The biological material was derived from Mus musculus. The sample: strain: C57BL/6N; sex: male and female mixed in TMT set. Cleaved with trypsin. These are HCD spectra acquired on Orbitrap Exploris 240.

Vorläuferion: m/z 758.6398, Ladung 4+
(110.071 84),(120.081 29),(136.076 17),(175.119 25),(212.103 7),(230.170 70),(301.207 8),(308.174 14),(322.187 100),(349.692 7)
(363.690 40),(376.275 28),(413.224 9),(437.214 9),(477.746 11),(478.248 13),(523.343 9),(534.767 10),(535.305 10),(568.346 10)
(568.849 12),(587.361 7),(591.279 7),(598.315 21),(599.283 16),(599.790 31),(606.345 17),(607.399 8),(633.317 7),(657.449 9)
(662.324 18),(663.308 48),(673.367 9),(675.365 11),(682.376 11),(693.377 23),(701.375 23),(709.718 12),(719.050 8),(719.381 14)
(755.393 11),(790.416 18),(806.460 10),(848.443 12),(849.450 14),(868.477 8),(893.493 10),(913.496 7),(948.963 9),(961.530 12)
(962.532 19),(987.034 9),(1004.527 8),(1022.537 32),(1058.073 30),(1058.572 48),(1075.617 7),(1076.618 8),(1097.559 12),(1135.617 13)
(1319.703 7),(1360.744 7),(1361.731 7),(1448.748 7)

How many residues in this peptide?
Residues: 22.

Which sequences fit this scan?
(tmt)-GTFASLSELHC(cam)DK(tmt)LHVDPEN(deam)FR (confident)

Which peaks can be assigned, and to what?
y2	322.187
imm(H)	110.071
tag ion	230.170
y5	663.308
b8	1022.537
imm(F)	120.081
y1	175.119
b5	693.377
b17³⁺	790.416
b4	606.345
b15³⁺ 13C	719.381
b9	1135.617
b5-H2O	675.365
b7	893.493
b3	535.305
b6	806.460
y3	437.214
b14³⁺	673.367
y13²⁺	948.963
b15³⁺	719.050
b8-H2O	1004.527